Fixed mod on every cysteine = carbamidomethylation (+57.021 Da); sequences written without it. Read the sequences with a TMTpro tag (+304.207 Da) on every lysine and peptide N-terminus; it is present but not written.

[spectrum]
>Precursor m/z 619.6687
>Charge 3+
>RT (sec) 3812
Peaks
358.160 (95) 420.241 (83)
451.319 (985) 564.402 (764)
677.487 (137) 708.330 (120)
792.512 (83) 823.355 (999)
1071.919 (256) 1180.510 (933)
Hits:
  DCQDLEDLIK [99%]
PTMs: only the fixed ones
Chemical formula: C67[13C]14H135N15[15N]4O27S
Bonds covered: 7 of 9
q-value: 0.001
Peak identities: [(451.319, "y1"), (564.402, "y2"), (677.487, "y3"), (792.512, "y4"), (420.241, "b1"), (708.330, "b3"), (823.355, "b4"), (1180.510, "b7"), (358.160, "int DLE")]

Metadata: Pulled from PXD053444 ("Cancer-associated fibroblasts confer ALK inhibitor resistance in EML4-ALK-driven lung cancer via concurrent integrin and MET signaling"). The sample material stems from Homo sapiens. Recorded for this sample: run type: fraction series; extract: whole proteome (no phospho-enrichment); tmt channels: vehicle (DMSO) or ALK inhibitor (AL1), monoculture or coculture with fibroblasts, 4 replicates each; fraction: 09. The digest was prepared with trypsin. The peptides were measured on Q Exactive.